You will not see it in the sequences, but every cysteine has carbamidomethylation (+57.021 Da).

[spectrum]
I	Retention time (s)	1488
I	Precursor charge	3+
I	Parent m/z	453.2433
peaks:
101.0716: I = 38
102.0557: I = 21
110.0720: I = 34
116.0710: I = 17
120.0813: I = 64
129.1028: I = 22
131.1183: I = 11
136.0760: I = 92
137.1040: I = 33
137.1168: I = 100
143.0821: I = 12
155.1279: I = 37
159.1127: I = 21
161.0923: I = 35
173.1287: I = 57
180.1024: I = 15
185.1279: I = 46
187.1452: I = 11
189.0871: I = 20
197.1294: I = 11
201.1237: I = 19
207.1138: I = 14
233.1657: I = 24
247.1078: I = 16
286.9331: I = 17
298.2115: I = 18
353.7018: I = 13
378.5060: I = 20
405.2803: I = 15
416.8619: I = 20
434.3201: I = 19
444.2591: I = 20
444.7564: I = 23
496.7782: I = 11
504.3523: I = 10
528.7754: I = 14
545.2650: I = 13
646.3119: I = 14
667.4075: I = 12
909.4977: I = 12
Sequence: TSLM[+15.9949]NQYVNK[+8.0142]K[+8.0142] (confidence 95%)
Monoisotopic mass: 1356.7042 Da; Matched intensity: 39%; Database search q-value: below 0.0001; From protein: Ras-related protein Rab-7a (RAB7A, P51149); Location: 22-32; Neutral mass: 1356.708 Da
Labelled peaks: 155.1279: y1, 405.2803: y3, 504.3523: y4, 667.4075: y5, 909.4977: y7, 528.7754: y8^2, 189.0871: b2, 137.1168: y1-H2O, 496.7782: y8-CH4SO^2, 161.0923: a2, 101.0716: Imm-Q, 136.0760: Imm-Y

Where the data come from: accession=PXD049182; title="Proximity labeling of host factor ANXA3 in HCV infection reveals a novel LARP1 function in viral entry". Conditions of this sample: organism: Homo sapiens; hepatitis C virus; strain: Huh7.5; material: cell lysate streptavidin pull-down; extract: biotinylated proteins, streptavidin enrichment, in-gel trypsin digest. The proteins underwent trypsin digestion. Spectra from Q Exactive, fragmentation method HCD.